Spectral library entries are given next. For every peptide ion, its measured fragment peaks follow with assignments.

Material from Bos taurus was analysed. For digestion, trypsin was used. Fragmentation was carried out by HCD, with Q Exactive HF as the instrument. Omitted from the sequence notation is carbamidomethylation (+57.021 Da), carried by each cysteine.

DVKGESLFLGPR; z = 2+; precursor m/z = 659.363
110.071 20
120.081 24 F immonium
129.102 68
130.086 12
131.118 17
136.076 100
147.113 23
159.091 12
175.119 26 y1+
183.149 20
187.108 22 a2+
197.128 10
199.180 74
211.144 8
214.156 9
215.139 11
225.123 15
227.175 32
240.134 9
242.150 65
244.094 17
249.159 8
251.103 8
257.161 11
258.144 23
262.117 17
275.172 13
292.129 10
403.193 8
438.234 15
449.216 9
489.239 8
552.314 46 y10++
553.259 16
560.269 8
572.314 8 b11++
589.339 8 y5+
656.340 8
661.327 32
664.292 9
682.302 33
723.341 14
775.400 9
776.349 34
789.458 22 y7+
793.327 13
803.417 11
811.344 34
836.429 18
864.423 18
889.445 9
913.418 7
918.510 16 y8+
949.508 21
956.405 16
962.434 46
974.409 10
975.523 95 y9+
977.482 26
1074.551 8
1075.516 46
1090.571 14
1103.628 15 y10+
1104.598 8
P(correct): 99%

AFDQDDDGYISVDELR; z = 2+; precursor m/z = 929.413
110.071 50
120.081 30 F immonium
136.075 21 Y immonium
143.118 35
171.112 26
175.119 85 y1+
191.118 59 a2+
201.124 25
202.082 46
219.114 27 b2+
226.120 21
227.492 28
237.125 22
243.136 24
244.094 30
251.104 19
288.202 27 y2+
297.157 39
315.167 85
330.163 28
334.136 25 b3+
362.131 22
369.194 20
417.243 18 y3+
427.179 18
444.208 47
449.169 22
513.230 44
529.238 19
531.239 24
532.271 22 y4+
562.248 20
569.741 29
587.276 100
588.288 43
605.260 29
659.289 25
676.292 27
700.328 21
718.369 90 y6+
724.335 26
764.369 19
764.877 21
826.383 19
831.452 47 y7+
912.421 25
920.942 18
921.445 29
995.515 20
1007.470 68
1051.533 38 y9+
1052.539 53
1082.492 23
1120.548 25
1167.561 35
1259.573 19
1260.599 32
1281.587 23 y11+
1282.591 31 y11+ isotope
1316.613 22
1317.601 23
1397.624 45
1418.722 22
1419.732 38
P(correct): 99%

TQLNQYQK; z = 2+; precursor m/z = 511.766
110.071 74
119.082 58
120.080 12
129.103 83 y1-H2O+
130.085 27 y1-NH3+
136.075 23 Y immonium
147.113 65 y1+
158.092 13
169.061 12
175.119 63
181.098 13
183.113 18
185.093 17
195.074 32
197.130 23
201.125 21
212.105 20 b2-H2O+
215.140 14
223.108 53
226.121 11
227.493 20
230.114 100 b2+
240.136 24
243.111 13
257.162 16 y2-H2O+
258.147 23 y2-NH3+
262.152 21
275.171 19 y2+
292.130 13
294.181 18
301.185 13
356.190 21 internal QLN
386.679 28
399.236 42
406.172 11 internal NQY
438.233 33 y3+
467.219 12
484.323 24
485.639 21
495.263 13
502.754 14 p-H2O++
503.760 14
506.599 11
549.266 15 y4-NH3+
566.297 17 y4+
602.314 11
631.333 14
650.286 15
667.352 14
674.309 11
675.299 22
680.334 46 y5+
698.398 13
745.390 11
745.884 11
763.375 12
771.355 15
772.354 44
776.393 14 y6-NH3+
781.406 13
793.419 80 y6+
796.449 23
887.497 12
904.455 19 y7-NH3+
P(correct): 99%

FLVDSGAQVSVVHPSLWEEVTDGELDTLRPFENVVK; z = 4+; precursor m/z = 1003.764
110.072 7 H immonium
120.081 32 F immonium
129.102 4 y1-H2O+
147.113 11 y1+
159.091 4 W immonium
185.165 6
215.102 5 internal VD
233.165 100 a2+
246.181 12 y2+
261.160 76 b2+
331.124 6 internal DSGA
344.156 4 internal SGAQ
360.228 6 b3+
423.236 4 internal SVVH
443.225 4
459.182 6
459.290 4 y4+
475.255 5 b4+
558.249 9
601.848 6 y10++
657.321 4
726.339 4
744.355 4
808.935 13 y14++
832.458 6 y7+
839.395 4
843.416 4
865.448 4
916.972 5 y16++
966.506 4 y17++
980.481 6
1031.528 4
1032.525 7 y27+++
1065.547 5 y28+++
1079.537 6
1095.545 4 y19++
1102.565 5
1108.234 4 y29+++
1150.923 6 y31+++
1164.554 6
1179.930 6 y32+++
1188.588 4 y20++
1202.692 6 y10+
1212.603 4
1218.273 12 y33+++
1245.625 6
1251.291 7 y34+++
1251.630 23 y34+++ isotope
1289.135 4
1289.663 5
1317.716 4 y11+
1322.602 5
1323.611 5
1328.669 4 y23-NH3++
1337.173 37 y23++
1397.197 6 y24-NH3++
1405.705 14
1430.802 4 y12+
1455.238 9 y25++
1548.284 12 y27++
1597.799 5
1616.873 7 y14+
1704.812 4
1832.936 5 y16+
P(correct): 99%

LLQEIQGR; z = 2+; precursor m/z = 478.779
110.072 74
120.081 23
129.103 72
130.087 28
136.076 16
147.113 62
159.092 12
173.129 13
175.120 40 y1+
180.114 11
199.181 67 a2+
200.139 39
208.108 34
221.104 17
226.119 18
227.175 15 b2+
232.141 19 y2+
242.153 14
244.169 11
249.099 26
260.198 35
261.158 15
267.109 23
295.151 12
309.156 12
341.218 24
356.689 18 y6-H2O++
360.202 20 y3+
364.126 14
411.709 17
412.200 16
414.172 12
415.142 17
420.711 21
422.240 18 y7++
426.249 25
451.158 11
460.713 12
469.225 19
469.728 35
470.752 13
473.284 34 y4+
508.252 11
536.283 11
541.315 11
550.231 11
568.240 11
569.311 32
575.339 13
586.333 18
602.324 56 y5+
669.369 15
679.272 12
690.367 28
697.386 21
699.364 14
712.384 19 y6-H2O+
713.362 29 y6-NH3+
729.417 19
730.384 100 y6+
765.317 13
812.397 14
829.294 11
843.476 19 y7+
P(correct): 99%